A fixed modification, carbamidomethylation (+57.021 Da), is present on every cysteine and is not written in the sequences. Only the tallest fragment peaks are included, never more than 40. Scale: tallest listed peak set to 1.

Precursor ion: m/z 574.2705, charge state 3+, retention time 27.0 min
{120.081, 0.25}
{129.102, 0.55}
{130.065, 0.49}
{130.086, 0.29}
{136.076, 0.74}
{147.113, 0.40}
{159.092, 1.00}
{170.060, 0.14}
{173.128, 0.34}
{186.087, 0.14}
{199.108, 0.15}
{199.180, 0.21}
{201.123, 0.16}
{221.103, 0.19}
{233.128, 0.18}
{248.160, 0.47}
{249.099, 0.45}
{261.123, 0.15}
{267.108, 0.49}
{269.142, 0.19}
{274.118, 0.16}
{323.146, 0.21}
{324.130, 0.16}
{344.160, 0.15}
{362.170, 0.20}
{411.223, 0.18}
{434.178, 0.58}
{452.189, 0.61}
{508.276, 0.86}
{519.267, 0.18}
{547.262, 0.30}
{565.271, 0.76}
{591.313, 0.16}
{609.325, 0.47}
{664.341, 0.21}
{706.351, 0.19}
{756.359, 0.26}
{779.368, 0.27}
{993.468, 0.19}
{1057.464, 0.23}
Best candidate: EHGQIVDWM[+15.9949]TPYTK
Confidence: confident, 99%
Mods: oxidation on M9; Molecular formula: C77H113N19O24S; Error: -1.7 ppm; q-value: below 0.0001; Protein: Acetyl-coenzyme A synthetase (acs, B6EN99); Protein's organism: Aliivibrio salmonicida; Measured neutral mass: 1719.790 Da
Matched peaks: y1 at 147.11, y2 at 248.16, y3 at 411.22, y4 at 508.28, y5 at 609.33, y6 at 756.36, y8 at 1057.46, b2 at 267.11, b3 at 324.13, b4 at 452.19, b5 at 565.27, b6 at 664.34, b7 at 779.37, y1-H2O at 129.10, y1-NH3 at 130.09, y5-H2O at 591.31, y8-CH4SO at 993.47, b2-H2O at 249.10, b4-H2O at 434.18, b5-H2O at 547.26, int(GQ) at 186.09, int(TP) at 199.11, int(PY-CO) at 233.13, int(PY) at 261.12, int(HGQ) at 323.15, int(TPY-H2O) at 344.16, int(TPY) at 362.17, immonium Y at 136.08, immonium W at 159.09

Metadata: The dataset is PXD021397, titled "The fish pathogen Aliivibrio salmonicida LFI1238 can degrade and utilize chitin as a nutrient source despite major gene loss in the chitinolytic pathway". Organism of origin: Aliivibrio salmonicida LFI1238. Experimental condition: strain: LFI1238; medium: minimal medium with 1% beta-chitin as sole carbon source; time: mid-exponential phase. Proteins were proteolysed with trypsin. Mass spectrometer: Q Exactive. Fragmentation method: HCD.